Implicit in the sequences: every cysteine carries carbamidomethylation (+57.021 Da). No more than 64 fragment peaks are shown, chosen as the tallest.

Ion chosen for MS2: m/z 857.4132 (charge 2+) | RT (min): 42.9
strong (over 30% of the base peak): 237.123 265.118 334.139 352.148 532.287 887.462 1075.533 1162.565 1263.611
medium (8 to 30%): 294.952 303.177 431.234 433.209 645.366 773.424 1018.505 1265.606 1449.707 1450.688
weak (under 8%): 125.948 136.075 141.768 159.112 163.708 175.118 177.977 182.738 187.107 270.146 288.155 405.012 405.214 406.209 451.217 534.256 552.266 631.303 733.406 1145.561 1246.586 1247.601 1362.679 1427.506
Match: TYSVTSGMNQLTQQR
Chance of being right: 99%
PTMs: none
Formula: C70H116N22O26S
Precursor mass error: -1.9 ppm
Protein match: Mastermind-like protein 2 (MAML2, Q8IZL2)
Protein positions: 880-894
Taxon: Homo sapiens
Order not fixed by the main ion series: T1-Y2
Annotated peaks: 136.08 (imm Y) | 159.11 (int(SV-CO)) | 175.12 (y1) | 187.11 (int(SV)) | 237.12 (a2) | 265.12 (b2) | 270.15 (int(SVT-H2O)) | 288.16 (int(SVT)) | 303.18 (y2) | 334.14 (b3-H2O) | 352.15 (b3) | 431.23 (y3) | 433.21 (b4-H2O) | 451.22 (b4) | 532.29 (y4) | 534.26 (b5-H2O) | 552.27 (b5) | 645.37 (y5) | 773.42 (y6) | 887.46 (y7) | 1018.51 (y8) | 1075.53 (y9) | 1162.57 (y10) | 1246.59 (y11-NH3) | 1263.61 (y11) | 1362.68 (y12) | 1449.71 (y13)

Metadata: Biological source: Homo sapiens. For these spectra the fragmentation method was HCD.